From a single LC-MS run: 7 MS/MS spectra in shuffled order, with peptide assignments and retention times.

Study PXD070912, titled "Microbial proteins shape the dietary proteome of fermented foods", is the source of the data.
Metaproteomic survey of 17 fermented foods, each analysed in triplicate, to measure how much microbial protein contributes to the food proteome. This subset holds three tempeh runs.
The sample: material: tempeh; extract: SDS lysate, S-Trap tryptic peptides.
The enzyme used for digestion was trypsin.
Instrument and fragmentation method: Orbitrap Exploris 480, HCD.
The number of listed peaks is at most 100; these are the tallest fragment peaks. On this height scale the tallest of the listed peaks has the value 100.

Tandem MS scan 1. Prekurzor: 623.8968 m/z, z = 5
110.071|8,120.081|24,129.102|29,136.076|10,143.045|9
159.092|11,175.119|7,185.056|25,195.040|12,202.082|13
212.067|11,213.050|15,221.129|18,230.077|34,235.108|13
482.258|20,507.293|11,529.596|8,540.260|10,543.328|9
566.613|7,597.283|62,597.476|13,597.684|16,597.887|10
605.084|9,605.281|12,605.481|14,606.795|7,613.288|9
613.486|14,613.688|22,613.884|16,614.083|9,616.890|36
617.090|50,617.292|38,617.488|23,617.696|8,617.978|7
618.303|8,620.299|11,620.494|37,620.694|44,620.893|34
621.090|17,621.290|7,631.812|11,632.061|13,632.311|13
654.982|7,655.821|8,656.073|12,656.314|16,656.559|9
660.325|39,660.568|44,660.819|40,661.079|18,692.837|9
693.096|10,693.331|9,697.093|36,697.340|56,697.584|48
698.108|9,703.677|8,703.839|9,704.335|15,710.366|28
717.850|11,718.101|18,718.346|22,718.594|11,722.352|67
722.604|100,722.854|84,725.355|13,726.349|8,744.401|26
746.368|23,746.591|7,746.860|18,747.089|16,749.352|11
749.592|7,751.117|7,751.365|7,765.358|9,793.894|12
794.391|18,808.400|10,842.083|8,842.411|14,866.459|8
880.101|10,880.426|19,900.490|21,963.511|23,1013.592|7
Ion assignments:
y5+ 597.283
precursor-NH3^5 isotope 620.694
precursor-NH3^5 620.494
precursor-NH3^5 2nd isotope 620.893
b2+ 230.077
y6+ 710.366
immonium F 120.081
y19+++ 746.368
y9+ 963.511
y9++ 482.258
y14++ isotope 794.391
precursor-NH3^5 3rd isotope 621.090
b2-NH3+ 213.050
y21+++ isotope 842.411
y13++ 725.355
a2+ 202.082
y14++ 793.894
b2-H2O+ 212.067
precursor-H2O^5 620.299
immonium W 159.092
y4+ 540.260
y22+++ 880.101
y20+++ 808.400
y6-NH3+ 693.331
immonium H 110.071
y14+++ 529.596
y21+++ 842.083
y8+ 866.459
y18+++ 703.677
y16+++ 617.978
y1+ 175.119
Shortlist:
- DNTFNTWKEQHQHDENKPGVIGSMFR, probability 0.99
Elution time: 60.3 minutes

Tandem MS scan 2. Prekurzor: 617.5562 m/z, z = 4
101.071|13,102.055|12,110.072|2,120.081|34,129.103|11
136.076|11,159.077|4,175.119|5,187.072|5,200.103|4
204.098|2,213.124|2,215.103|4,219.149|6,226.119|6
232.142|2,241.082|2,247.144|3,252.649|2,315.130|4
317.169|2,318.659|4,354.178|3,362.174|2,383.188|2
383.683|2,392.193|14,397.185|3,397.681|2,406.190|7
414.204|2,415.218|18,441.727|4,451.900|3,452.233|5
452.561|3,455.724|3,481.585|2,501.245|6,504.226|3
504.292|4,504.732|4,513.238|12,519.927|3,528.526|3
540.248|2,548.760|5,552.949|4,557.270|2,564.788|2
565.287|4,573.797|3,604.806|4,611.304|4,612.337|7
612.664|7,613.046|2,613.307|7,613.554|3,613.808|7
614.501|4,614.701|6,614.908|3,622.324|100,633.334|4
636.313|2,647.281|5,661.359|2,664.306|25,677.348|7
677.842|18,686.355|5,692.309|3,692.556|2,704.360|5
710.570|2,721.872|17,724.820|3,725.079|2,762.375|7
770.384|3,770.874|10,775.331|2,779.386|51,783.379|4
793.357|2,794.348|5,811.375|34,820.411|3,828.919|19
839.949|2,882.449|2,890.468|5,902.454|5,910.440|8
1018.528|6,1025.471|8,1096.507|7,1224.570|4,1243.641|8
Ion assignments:
y11++ 622.324
y14++ 779.386
immonium F 120.081
b6+ 811.375
b5+ 664.306
y15++ 828.919
y12-NH3++ 677.842
y11+++ 415.218
y13++ 721.872
a1+ 101.071
immonium E 102.055
b8++ 513.238
immonium Y 136.076
y14-NH3++ 770.874
b7+ 910.440
y11+ 1243.641
b8+ 1025.471
y11-NH3++ 613.808
y7+ 762.375
b9+ 1096.507
y12-H2O++ 677.348
b6++ 406.190
y9+ 1018.528
internal-QP 226.119
internal-FV-CO 219.149
b4+ 501.245
internal-DA 187.072
y16++ 902.454
b6-NH3+ 794.348
y1+ 175.119
y12++ 686.355
b9++ 548.760
y8+ 890.468
b5-NH3+ 647.281
y6+ 633.334
y5+ 504.292
b10+ 1224.570
internal-VD 215.103
a6+ 783.379
internal-AQ 200.103
y15+++ 552.949
y10-NH3++ 565.287
internal-DAQ 315.130
internal-DA-CO 159.077
y14+++ 519.927
internal-QPQ 354.178
y15-NH3++ 820.411
y14-H2O++ 770.384
y10++ 573.797
internal-FV 247.144
b3-NH3+ 397.185
b7++ 455.724
internal-FVD 362.174
a5+ 636.313
y13+++ 481.585
b6-NH3++ 397.681
a7+ 882.449
y10-H2O++ 564.788
y5++ 252.649
b9-NH3++ 540.248
b6-H2O+ 793.357
y2+ 232.142
y6++ 317.169
Shortlist:
- QRESYFVDAQPQQKEEGSKGR, probability 0.99
Elution time: 36.7 minutes

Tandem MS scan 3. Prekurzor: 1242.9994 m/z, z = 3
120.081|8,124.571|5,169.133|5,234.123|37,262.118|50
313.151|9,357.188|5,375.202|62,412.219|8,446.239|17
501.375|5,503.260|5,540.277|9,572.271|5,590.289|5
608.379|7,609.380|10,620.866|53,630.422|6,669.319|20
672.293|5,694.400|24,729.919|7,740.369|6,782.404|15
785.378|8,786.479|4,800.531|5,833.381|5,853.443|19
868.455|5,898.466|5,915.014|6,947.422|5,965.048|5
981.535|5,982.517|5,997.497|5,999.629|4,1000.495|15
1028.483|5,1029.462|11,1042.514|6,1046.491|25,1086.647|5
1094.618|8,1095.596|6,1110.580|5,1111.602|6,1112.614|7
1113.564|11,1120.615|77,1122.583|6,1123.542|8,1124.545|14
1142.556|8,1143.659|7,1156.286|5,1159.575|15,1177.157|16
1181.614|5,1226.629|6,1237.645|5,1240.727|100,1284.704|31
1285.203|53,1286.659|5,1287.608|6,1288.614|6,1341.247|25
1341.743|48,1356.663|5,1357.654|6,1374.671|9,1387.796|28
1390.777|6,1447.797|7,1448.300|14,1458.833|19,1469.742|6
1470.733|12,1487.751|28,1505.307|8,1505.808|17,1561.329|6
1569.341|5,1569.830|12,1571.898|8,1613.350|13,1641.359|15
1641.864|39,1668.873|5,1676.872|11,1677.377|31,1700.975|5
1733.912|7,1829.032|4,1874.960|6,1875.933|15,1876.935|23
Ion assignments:
y12+ 1240.727
y21++ 1120.615
b3+ 375.202
y12++ 620.866
y24++ isotope 1285.203
b2+ 262.118
y25++ isotope 1341.743
y31++ isotope 1641.864
a2+ 234.123
y24++ 1284.704
y32++ isotope 1677.377
y13+ 1387.796
b14+ 1487.751
y25++ 1341.247
b10+ 1046.491
y13++ 694.400
internal-PSQVQE 669.319
y14+ 1458.833
y28++ isotope 1505.808
b4+ 446.239
y22++ 1177.157
b11+ 1159.575
y31++ 1641.359
y27++ isotope 1448.300
b14-NH3+ 1470.733
y29++ isotope 1569.830
y32++ 1676.872
b10-NH3+ 1029.462
internal-PSQ 313.151
internal-PSQVQ 540.277
b13+ 1374.671
internal-PSQV 412.219
y15+ 1571.898
b11-NH3+ 1142.556
y28++ 1505.307
immonium F 120.081
y14++ 729.919
y11+ 1143.659
y27++ 1447.797
y5+ 630.422
b14-H2O+ 1469.742
y26++ 1390.777
y21-H2O++ 1111.602
y17++ 915.014
b13-NH3+ 1357.654
b8+ 833.381
b6+ 590.289
y4+ 501.375
b9+ 947.422
b10-H2O+ 1028.483
b5+ 503.260
y16+ 1700.975
b13-H2O+ 1356.663
y29++ 1569.341
y7+ 800.531
y10+ 1086.647
b3-H2O+ 357.188
y9+ 999.629
y17+ 1829.032
Shortlist:
- NFLAGSQDNVISQIPSQVQELAFPGSAQAVEKLLK, probability 0.99
Elution time: 115.0 minutes

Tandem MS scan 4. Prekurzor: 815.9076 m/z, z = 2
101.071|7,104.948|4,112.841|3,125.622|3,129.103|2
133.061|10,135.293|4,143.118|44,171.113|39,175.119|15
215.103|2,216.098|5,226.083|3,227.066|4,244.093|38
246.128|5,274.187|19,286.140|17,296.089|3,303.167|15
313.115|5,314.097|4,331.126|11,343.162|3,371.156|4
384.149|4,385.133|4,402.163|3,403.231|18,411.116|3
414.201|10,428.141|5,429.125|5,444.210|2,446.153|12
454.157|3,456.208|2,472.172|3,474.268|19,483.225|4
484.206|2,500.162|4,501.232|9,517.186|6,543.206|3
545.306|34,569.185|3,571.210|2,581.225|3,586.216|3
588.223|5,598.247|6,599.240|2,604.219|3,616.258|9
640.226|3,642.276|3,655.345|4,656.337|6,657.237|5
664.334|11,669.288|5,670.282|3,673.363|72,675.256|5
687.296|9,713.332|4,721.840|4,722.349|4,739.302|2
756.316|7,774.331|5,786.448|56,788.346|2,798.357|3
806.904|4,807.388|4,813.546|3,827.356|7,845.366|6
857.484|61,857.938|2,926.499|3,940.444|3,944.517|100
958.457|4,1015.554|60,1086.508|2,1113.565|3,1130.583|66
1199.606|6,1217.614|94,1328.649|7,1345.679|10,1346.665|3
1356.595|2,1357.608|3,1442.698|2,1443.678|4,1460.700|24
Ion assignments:
y9+ 944.517
y12+ 1217.614
y6+ 673.363
y11+ 1130.583
y8+ 857.484
y10+ 1015.554
y7+ 786.448
a2+ 143.118
b2+ 171.113
internal-DQ 244.093
y5+ 545.306
y14+ 1460.700
y4+ 474.268
y2+ 274.187
y3+ 403.231
b3+ 286.140
y1+ 175.119
internal-DQSD 446.153
internal-DQS 331.126
y13-H2O++ 664.334
b4+ 414.201
y13+ 1345.679
b7+ 687.296
b5+ 501.232
b6+ 616.258
b9-H2O+ 827.356
immonium Q 101.071
b8-H2O+ 756.316
y13-NH3+ 1328.649
b6-H2O+ 598.247
y12-H2O+ 1199.606
b9+ 845.366
y6-NH3+ 656.337
b8+ 774.331
internal-QS 216.098
internal-DQS-H2O 313.115
b7-H2O+ 669.288
b10+ 958.457
precursor-NH3++ 807.388
y14-NH3+ 1443.678
precursor-H2O++ 806.904
b5-H2O+ 483.225
internal-QSDA 402.163
b10-H2O+ 940.444
internal-VDQ 343.162
y9-H2O+ 926.499
y11-NH3+ 1113.565
internal-VD 215.103
b5-NH3+ 484.206
y14-H2O+ 1442.698
b11+ 1086.508
Shortlist:
- AVDQSDASAIQAAEVR, probability 0.99
Elution time: 54.6 minutes

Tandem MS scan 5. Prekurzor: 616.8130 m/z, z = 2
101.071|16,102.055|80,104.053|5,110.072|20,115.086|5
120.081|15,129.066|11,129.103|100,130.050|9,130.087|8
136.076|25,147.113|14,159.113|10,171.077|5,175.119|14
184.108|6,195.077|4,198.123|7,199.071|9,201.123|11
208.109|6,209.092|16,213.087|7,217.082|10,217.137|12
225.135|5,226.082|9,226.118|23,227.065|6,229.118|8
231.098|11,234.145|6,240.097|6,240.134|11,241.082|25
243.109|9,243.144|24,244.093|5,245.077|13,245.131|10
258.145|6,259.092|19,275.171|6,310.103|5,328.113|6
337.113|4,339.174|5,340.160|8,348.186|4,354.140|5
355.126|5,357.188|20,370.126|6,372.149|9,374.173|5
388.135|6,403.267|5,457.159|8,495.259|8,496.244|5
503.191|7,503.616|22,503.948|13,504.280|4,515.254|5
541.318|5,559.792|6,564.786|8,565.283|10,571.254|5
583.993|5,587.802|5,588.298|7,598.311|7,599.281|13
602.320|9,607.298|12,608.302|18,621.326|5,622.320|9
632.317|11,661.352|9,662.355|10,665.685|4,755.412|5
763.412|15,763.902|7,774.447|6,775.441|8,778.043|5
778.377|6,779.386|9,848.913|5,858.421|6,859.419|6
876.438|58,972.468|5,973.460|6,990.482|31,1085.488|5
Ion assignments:
y1-H2O+ 129.103
y7+ 876.438
y8+ 990.482
b2+ 243.144
b2-NH3+ 226.118
immonium H 110.072
b3+ 357.188
precursor-NH3++ 608.302
immonium F 120.081
y1+ 147.113
y5+ 632.317
y6+ 779.386
y1-NH3+ 130.087
b3-NH3+ 340.160
y4+ 495.259
y2+ 234.145
y7-NH3+ 859.419
y9++ 559.792
y7-H2O+ 858.421
y8-NH3+ 973.460
b2-H2O+ 225.135
y8-H2O+ 972.468
b3-H2O+ 339.174
y3+ 348.186
Shortlist:
- NKNPFHFNSK, probability 0.99
Elution time: 38.8 minutes

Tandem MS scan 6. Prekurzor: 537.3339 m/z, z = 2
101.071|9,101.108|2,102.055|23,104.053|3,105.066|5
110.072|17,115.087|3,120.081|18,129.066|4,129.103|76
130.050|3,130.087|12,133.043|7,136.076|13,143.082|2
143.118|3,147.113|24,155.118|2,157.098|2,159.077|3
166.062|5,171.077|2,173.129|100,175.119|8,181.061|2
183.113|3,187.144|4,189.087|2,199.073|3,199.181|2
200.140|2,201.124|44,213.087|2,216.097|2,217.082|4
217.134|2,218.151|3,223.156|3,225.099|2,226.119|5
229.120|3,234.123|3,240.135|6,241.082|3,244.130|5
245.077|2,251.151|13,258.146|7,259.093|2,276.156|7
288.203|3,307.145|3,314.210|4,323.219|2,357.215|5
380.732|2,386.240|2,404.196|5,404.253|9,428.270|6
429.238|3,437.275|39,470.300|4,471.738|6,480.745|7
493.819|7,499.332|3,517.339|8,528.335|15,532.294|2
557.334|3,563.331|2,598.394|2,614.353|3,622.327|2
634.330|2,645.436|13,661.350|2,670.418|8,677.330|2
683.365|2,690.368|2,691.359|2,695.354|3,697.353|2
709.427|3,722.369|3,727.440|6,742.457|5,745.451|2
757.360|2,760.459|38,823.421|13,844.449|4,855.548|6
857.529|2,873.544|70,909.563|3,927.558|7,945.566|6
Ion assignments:
a2+ 173.129
y1-H2O+ 129.103
y7+ 873.544
b2+ 201.124
y7++ 437.275
y6+ 760.459
y1+ 147.113
immonium E 102.055
precursor-H2O++ 528.335
y5+ 645.436
y1-NH3+ 130.087
y3+ 404.253
y4+ 517.339
b6+ 670.418
y2-H2O+ 258.146
b8+ 927.558
y2+ 276.156
y8++ 493.819
y7-H2O++ 428.270
y7-H2O+ 855.548
y6-H2O+ 742.457
internal-DK 244.130
internal-IDK 357.215
internal-IIDK 470.300
b3+ 314.210
b4+ 429.238
internal-ID 229.120
y4-H2O+ 499.332
b5+ 557.334
b2-H2O+ 183.113
y6++ 380.732
immonium K 101.108
y5++ 323.219
y3-H2O+ 386.240
Shortlist:
- SIIDKIKEK, probability 0.99
Elution time: 42.0 minutes

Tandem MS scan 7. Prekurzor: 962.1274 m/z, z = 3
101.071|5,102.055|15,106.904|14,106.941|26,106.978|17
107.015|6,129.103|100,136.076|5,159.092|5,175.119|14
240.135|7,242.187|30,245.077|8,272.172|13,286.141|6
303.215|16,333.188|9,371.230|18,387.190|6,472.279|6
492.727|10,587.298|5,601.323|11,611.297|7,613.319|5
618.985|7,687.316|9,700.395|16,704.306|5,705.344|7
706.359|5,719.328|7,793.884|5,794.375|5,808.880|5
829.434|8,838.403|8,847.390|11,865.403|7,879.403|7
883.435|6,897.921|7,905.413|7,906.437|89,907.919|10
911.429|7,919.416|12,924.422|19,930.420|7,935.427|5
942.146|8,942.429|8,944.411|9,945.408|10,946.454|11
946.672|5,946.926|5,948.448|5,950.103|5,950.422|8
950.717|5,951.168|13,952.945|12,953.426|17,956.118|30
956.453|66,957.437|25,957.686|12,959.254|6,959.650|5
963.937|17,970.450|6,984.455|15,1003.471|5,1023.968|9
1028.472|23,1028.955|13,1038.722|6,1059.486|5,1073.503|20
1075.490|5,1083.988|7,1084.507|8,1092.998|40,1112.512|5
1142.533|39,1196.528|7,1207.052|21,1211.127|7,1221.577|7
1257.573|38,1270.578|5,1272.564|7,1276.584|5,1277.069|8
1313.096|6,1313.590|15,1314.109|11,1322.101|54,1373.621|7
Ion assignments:
y14++ 906.437
precursor-NH3+++ 956.453
y21++ 1322.101
y17++ 1092.998
y18++ 1142.533
y20++ 1257.573
precursor-H2O+++ 956.118
b2+ 242.187
y16++ 1028.472
y19++ 1207.052
b9+ 1073.503
b3+ 371.230
b6+ 700.395
y7+ 984.455
y21-NH3++ 1313.590
immonium E 102.055
y1+ 175.119
b5+ 601.323
y6+ 847.390
y7++ 492.727
y10++ 687.316
internal-ED 245.077
b7+ 829.434
y10+ 1373.621
y17-H2O++ 1083.988
y14-NH3++ 897.921
y5+ 719.328
y9+ 1272.564
y21-H2O++ 1313.096
b4+ 472.279
immonium Q 101.071
Shortlist:
- LKETEVEEDPELVTC(cam)KHQC(cam)QQQR, probability 0.99
Elution time: 42.0 minutes